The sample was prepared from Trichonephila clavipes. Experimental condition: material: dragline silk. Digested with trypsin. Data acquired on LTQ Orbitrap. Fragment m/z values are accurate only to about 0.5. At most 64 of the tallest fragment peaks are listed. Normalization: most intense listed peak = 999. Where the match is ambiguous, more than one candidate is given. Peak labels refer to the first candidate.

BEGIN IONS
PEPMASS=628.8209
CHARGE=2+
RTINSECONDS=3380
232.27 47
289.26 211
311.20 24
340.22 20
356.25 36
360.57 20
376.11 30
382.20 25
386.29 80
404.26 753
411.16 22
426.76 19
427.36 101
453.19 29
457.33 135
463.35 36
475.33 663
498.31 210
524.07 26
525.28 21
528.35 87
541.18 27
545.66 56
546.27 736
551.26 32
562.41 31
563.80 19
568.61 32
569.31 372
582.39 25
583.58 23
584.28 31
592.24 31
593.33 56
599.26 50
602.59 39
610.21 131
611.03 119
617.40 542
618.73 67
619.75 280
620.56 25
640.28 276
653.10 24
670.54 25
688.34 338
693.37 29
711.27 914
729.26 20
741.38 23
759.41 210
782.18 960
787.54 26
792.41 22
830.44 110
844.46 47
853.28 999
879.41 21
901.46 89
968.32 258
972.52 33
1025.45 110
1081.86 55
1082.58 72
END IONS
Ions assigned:
y2 +GR	232.27
y3 +G	289.26
y4 +D	404.26
y5 +A	475.33
y6 +A	546.27
y7 +A	617.40
y8 +A	688.34
y9 +A	759.41
y10 +A	830.44
y11 +A	901.46
y12 +A	972.52
y15++ +AAA	593.33
b5	356.25
b6 +A	427.36
b7 +A	498.31
b8 +A	569.31
b9 +A	640.28
b10 +A	711.27
b11 +A	782.18
b12 +A	853.28
b13 +D	968.32
b14 +G	1025.45
b15 +G	1082.58
y4-H2O	386.29
y5-H2O	457.33
y6-H2O	528.35
y7-H2O	599.26
y9-H2O	741.38
b8-H2O	551.26
b10-H2O	693.37
precursor-H2O++	619.75
ID: AAAAAAAAAAAADGGR
Reliability: firm, 99%
Mods: none
Elemental formula: C50H85N19O19
Monoisotopic mass: 1255.6269 Da
Precursor error: +0.3 ppm
Protein match: Major ampullate spidroin 3B variant 3 (MaSp3B3, A0A8X6WIM3)
Order not fixed by the main ion series: none